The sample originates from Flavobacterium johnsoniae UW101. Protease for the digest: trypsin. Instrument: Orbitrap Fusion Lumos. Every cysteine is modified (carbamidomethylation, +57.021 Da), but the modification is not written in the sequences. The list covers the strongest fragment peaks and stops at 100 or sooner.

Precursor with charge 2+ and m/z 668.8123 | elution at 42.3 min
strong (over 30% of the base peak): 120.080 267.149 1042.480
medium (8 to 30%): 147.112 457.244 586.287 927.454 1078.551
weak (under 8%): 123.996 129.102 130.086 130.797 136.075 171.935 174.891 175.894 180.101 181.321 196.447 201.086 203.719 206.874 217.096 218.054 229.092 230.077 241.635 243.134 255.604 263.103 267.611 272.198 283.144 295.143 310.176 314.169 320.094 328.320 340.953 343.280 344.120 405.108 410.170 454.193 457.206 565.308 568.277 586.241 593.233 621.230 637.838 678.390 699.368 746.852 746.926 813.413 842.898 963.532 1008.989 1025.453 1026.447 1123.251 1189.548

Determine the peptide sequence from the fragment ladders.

With m/z 668.8123 and charge 2+, the precursor has a neutral mass of 1335.610 Da.

y ladder from the C-terminus, baseline water + proton = 19.018:
y1 147.112: +128.094 = K
y2 310.176: +163.064 = Y
y3 457.244: +147.068 = F
y4 586.287: +129.043 = E
y5 699.368: +113.081 = L/I
y6 813.413: +114.045 = N
y7 927.454: +114.041 = N
y8 1042.480: +115.026 = D
y9 1189.548: +147.068 = F
End of the y ladder to MH+: 147.07 = F

b ladder from the N-terminus, baseline proton = 1.007:
b2 295.143: +294.136 = perhaps F + F
b3 410.170: +115.027 = D

FFDNNLEFYK is the matched peptide, and its calculated mass is 1335.614 Da. The mass differences alone cannot distinguish L from I.

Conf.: 0.99
Assignments: 147.112 = y1, 310.176 = y2, 457.244 = y3, 586.287 = y4, 699.368 = y5, 813.413 = y6, 927.454 = y7, 1042.480 = y8, 1189.548 = y9, 295.143 = b2, 410.170 = b3, 129.102 = y1-H2O, 130.086 = y1-NH3, 568.277 = y4-H2O, 1025.453 = y8-NH3, 621.230 = b5-NH3, 267.149 = a2, 229.092 = int. NN, 230.077 = int. DN, 243.134 = int. LE, 263.103 = int. FD, 344.120 = int. DNN, 457.206 = int. DNNL, 120.080 = Imm-F, 136.075 = Imm-Y, 1026.447 = y8-NH3 13C